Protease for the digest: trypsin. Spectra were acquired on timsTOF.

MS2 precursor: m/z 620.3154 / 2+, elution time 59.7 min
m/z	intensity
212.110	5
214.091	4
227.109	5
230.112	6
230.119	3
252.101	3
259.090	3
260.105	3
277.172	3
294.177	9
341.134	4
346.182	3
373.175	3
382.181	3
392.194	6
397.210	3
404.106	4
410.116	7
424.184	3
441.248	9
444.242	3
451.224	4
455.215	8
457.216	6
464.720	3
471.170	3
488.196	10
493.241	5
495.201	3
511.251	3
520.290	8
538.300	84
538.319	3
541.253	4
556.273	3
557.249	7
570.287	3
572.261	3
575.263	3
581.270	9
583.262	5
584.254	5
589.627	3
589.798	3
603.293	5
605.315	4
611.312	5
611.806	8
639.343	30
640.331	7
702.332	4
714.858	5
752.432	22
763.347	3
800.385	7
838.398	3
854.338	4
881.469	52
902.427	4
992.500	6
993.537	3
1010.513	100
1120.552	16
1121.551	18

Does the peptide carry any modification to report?
No modifications to list.

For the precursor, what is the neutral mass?
Applying (m/z − 1.00728) × 2 yields 1238.616 Da.

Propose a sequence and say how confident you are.
TQEELTPFFK
Confidence: 0.99
Could also be: none in contention

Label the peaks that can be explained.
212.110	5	n/a
214.091	4	n/a
227.109	5	n/a
230.112	6	b(2)
230.119	3	n/a
252.101	3	n/a
259.090	3	internal EE
260.105	3	n/a
277.172	3	n/a
294.177	9	y(2)
341.134	4	n/a
346.182	3	n/a
373.175	3	n/a
382.181	3	n/a
392.194	6	internal PFF
397.210	3	n/a
404.106	4	n/a
410.116	7	n/a
424.184	3	n/a
441.248	9	y(3)
444.242	3	n/a
451.224	4	n/a
455.215	8	n/a
457.216	6	n/a
464.720	3	n/a
471.170	3	b(4)-17
488.196	10	b(4)
493.241	5	internal TPFF
495.201	3	n/a
511.251	3	n/a
520.290	8	y(4)-18
538.300	84	y(4)
538.319	3	n/a
541.253	4	n/a
556.273	3	n/a
557.249	7	n/a
570.287	3	n/a
572.261	3	n/a
575.263	3	n/a
581.270	9	n/a
583.262	5	b(5)-18
584.254	5	b(5)-17
589.627	3	n/a
589.798	3	n/a
603.293	5	n/a
605.315	4	n/a
611.312	5	precursor-18^2
611.806	8	precursor-17^2
639.343	30	y(5)
640.331	7	n/a
702.332	4	b(6)
714.858	5	n/a
752.432	22	y(6)
763.347	3	n/a
800.385	7	n/a
838.398	3	n/a
854.338	4	n/a
881.469	52	y(7)
902.427	4	n/a
992.500	6	y(8)-18
993.537	3	n/a
1010.513	100	y(8)
1120.552	16	y(9)-18
1121.551	18	y(9)-17

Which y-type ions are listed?
y2, y3, y4, y5, y6, y7 and y8.